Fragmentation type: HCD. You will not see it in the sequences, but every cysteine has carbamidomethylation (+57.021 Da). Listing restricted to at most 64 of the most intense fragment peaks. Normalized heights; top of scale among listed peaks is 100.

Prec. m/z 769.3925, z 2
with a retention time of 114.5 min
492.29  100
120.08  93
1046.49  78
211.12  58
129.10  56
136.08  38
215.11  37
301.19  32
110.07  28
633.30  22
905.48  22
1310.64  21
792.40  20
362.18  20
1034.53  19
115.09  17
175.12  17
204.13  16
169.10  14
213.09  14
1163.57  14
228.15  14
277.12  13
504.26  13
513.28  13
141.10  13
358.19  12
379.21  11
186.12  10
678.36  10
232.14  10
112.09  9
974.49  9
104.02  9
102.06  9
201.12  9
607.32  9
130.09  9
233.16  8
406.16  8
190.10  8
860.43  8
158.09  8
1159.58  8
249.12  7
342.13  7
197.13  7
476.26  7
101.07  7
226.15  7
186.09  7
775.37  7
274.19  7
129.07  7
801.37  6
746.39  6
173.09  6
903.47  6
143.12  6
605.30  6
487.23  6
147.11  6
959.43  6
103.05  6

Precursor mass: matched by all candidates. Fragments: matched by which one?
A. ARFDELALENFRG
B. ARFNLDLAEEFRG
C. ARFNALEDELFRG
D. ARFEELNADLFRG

ARFEELNADLFRG, labeled D. Matched b and y ion counts: 6 for A, 6 for B, 8 for C and 17 for D.

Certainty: 99%
Assigned peaks: y2 = 232.14, y3 = 379.21, y4 = 492.29, y5 = 607.32, y6 = 678.36, y7 = 792.40, y8 = 905.48, y9 = 1034.53, y10 = 1163.57, y11 = 1310.64, b2 = 228.15, b4 = 504.26, b5 = 633.30, b6 = 746.39, b7 = 860.43, b9 = 1046.49, b10 = 1159.58, y2-NH3 = 215.11, y3-NH3 = 362.18, y7-NH3 = 775.37, b2-NH3 = 211.12, b3-NH3 = 358.19, b4-NH3 = 487.23, a4 = 476.26, a5 = 605.30, int(NA-CO) = 158.09, int(NA) = 186.09, int(FE-CO) = 249.12, int(FE) = 277.12, int(FEE) = 406.16, imm(E) = 102.06, imm(R-NH3) = 112.09, imm(F) = 120.08